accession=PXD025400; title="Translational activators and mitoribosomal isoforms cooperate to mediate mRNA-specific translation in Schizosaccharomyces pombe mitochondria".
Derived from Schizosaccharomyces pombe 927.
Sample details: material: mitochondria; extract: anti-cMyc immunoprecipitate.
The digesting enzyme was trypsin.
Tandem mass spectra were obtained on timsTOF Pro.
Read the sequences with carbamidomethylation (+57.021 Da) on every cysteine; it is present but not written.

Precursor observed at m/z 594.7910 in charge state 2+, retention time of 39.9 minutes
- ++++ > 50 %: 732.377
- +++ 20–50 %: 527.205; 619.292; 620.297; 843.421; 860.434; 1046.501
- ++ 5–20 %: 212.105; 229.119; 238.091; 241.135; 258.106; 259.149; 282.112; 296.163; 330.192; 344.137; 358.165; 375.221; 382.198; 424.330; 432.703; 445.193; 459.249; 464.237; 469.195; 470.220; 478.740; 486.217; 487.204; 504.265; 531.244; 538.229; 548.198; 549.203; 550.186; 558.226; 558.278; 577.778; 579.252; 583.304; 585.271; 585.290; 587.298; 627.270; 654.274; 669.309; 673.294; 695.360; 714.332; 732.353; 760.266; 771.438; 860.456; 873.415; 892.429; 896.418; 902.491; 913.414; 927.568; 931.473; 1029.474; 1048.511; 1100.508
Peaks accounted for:
375.221	y3 +VEK
504.265	y4 +E
619.292	y5 +D
732.377	y6 +I
860.434	y7 +Q
931.473	y8 +A
1046.501	y9 +D
258.106	b3 +AAD
913.414	b9
1029.474	y9-NH3
1100.508	y10-NH3
486.217	int(QIDE)
Shortlist:
1. AADAQIDEVEK (0.99)
Molecular formula: C49H81N13O21; Calculated mass: 1187.5670 Da; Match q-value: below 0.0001; Taxon: Schizosaccharomyces pombe; Precursor neutral mass: 1187.567 Da